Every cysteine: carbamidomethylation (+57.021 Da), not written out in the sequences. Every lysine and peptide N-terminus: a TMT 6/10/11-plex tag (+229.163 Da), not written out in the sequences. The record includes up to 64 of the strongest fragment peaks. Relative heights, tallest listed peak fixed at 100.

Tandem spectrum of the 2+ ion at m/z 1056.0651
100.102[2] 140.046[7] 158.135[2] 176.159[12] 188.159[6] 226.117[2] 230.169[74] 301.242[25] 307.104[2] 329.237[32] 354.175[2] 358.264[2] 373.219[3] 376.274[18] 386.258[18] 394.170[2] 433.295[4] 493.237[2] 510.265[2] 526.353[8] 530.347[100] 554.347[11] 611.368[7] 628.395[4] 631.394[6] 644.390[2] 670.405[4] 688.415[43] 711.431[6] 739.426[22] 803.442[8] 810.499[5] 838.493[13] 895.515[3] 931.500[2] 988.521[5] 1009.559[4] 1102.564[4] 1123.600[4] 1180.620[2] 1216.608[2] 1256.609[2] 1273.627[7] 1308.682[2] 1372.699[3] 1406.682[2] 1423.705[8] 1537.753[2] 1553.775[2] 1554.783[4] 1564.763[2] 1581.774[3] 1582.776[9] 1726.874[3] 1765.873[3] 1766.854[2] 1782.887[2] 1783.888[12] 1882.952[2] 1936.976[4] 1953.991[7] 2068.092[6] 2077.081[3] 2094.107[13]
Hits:
1) VGPAGQVGNNGQDGTPGK: 99%
PTMs: only the fixed ones
Theoretical neutral mass: 2110.1173 Da
Error: -0.8 ppm
Intensity explained: 80%
Bond coverage: 16 of 17
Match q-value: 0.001
Protein match: Fibrillar collagen NC1 domain-containing protein (NEMVEDRAFT_v1g240903, A7RV65)
Specificity: one end was not made by the enzyme
Interpreted peaks:
mz,ion
376.274,y_1
433.295,y_2
530.347,y_3
631.394,y_4
688.415,y_5
803.442,y_6
931.500,y_7
988.521,y_8
1102.564,y_9
1216.608,y_10
1273.627,y_11
1372.699,y_12
1782.887,y_17
329.237,b_1
386.258,b_2
554.347,b_4
611.368,b_5
739.426,b_6
838.493,b_7
895.515,b_8
1009.559,b_9
1123.600,b_10
1180.620,b_11
1308.682,b_12
1423.705,b_13
1581.774,b_15
670.405,y_5-H2O
1256.609,y_11-NH3
1406.682,b_13-NH3
301.242,a_1
358.264,a_2
526.353,a_4
711.431,a_6
810.499,a_7
1553.775,a_15
226.117,int GPA
354.175,int PAGQ
510.265,int PAGQVG
230.169,whole tag

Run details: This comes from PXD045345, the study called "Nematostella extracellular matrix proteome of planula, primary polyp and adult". Material from Nematostella vectensis was analysed. Sample conditions: material: decellularized mesoglea (extracellular matrix). Cleaved with trypsin. Note that the instrument was Q Exactive.